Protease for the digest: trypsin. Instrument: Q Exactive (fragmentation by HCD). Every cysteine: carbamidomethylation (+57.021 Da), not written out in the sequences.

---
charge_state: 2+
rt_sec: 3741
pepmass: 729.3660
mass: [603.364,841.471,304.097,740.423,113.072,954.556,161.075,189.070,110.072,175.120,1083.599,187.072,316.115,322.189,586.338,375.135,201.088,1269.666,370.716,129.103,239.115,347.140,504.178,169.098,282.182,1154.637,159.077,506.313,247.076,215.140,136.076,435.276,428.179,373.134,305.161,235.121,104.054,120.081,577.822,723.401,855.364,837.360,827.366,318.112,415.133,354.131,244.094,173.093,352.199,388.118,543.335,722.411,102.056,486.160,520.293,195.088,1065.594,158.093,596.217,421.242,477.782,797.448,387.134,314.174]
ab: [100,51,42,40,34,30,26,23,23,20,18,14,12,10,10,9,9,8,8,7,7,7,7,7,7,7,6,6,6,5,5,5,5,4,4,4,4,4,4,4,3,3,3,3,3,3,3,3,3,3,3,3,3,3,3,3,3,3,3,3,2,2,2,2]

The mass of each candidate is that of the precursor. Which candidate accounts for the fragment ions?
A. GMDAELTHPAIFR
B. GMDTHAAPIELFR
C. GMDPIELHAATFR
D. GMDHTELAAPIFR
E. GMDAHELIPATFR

Answer: A

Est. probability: 99%
What each peak is: 175.120 (y1), 322.189 (y2), 435.276 (y3), 506.313 (y4), 603.364 (y5), 740.423 (y6), 370.716 (y6^2), 841.471 (y7), 421.242 (y7^2), 954.556 (y8), 477.782 (y8^2), 1083.599 (y9), 1154.637 (y10), 577.822 (y10^2), 1269.666 (y11), 189.070 (b2), 304.097 (b3), 375.135 (b4), 504.178 (b5), 855.364 (b8), 158.093 (y1-NH3), 305.161 (y2-NH3), 586.338 (y5-NH3), 723.401 (y6-NH3), 1065.594 (y9-H2O), 837.360 (b8-H2O), 161.075 (a2), 347.140 (a4), 159.077 (internal DA-CO), 169.098 (internal PA), 173.093 (internal AE-CO), 187.072 (internal DA), 201.088 (internal AE), 215.140 (internal LT), 235.121 (internal HP), 239.115 (internal TH), 247.076 (internal MD), 282.182 (internal PAI), 314.174 (internal AEL), 316.115 (internal DAE), 318.112 (internal MDA), 352.199 (internal LTH), 102.056 (immonium E), 104.054 (immonium M), 110.072 (immonium H), 120.081 (immonium F)